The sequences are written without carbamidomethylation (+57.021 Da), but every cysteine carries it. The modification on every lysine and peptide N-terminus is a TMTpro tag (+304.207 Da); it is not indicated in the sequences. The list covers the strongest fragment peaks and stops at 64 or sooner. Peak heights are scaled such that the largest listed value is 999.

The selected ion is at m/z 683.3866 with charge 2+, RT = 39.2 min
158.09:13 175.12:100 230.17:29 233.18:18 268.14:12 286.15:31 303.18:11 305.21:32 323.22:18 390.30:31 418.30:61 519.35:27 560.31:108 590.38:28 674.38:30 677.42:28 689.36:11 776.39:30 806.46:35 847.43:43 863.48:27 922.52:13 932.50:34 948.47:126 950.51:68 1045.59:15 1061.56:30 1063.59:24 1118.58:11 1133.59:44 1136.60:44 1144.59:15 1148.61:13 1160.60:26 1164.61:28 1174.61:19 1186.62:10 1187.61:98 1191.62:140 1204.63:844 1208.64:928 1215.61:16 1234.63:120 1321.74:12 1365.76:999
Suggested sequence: LTASEGSLQR, confident
PTMs: only the fixed ones
Error: +0.2 ppm
Share of listed intensity explained: 44%
Cleavages seen: 9 of 9
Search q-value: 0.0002
Protein match: Early endosome antigen 1 (Eea1, A0A8I6AIN6)
Taxon: Rattus norvegicus
Interpreted peaks:
158.09 → y_1-NH3
175.12 → y_1
286.15 → y_2-NH3
303.18 → y_2
305.21 → tag ion
390.30 → a_1
418.30 → b_1
519.35 → b_2
560.31 → y_5
590.38 → b_3
674.38 → precursor-H2O++
677.42 → b_4
689.36 → y_6
776.39 → y_7
806.46 → b_5
847.43 → y_8
863.48 → b_6
922.52 → a_7
932.50 → b_7-H2O
948.47 → y_9
950.51 → b_7
1045.59 → b_8-H2O
1063.59 → b_8
1365.76 → precursor

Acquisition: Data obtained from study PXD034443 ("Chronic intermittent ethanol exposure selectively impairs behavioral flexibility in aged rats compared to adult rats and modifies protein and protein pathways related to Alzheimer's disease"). Organism of origin: Rattus norvegicus. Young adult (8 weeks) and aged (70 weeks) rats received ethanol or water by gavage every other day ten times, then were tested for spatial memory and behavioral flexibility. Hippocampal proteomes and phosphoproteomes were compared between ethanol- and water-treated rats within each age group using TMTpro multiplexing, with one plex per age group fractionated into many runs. Cleaved with trypsin. These spectra were measured on Q Exactive HF.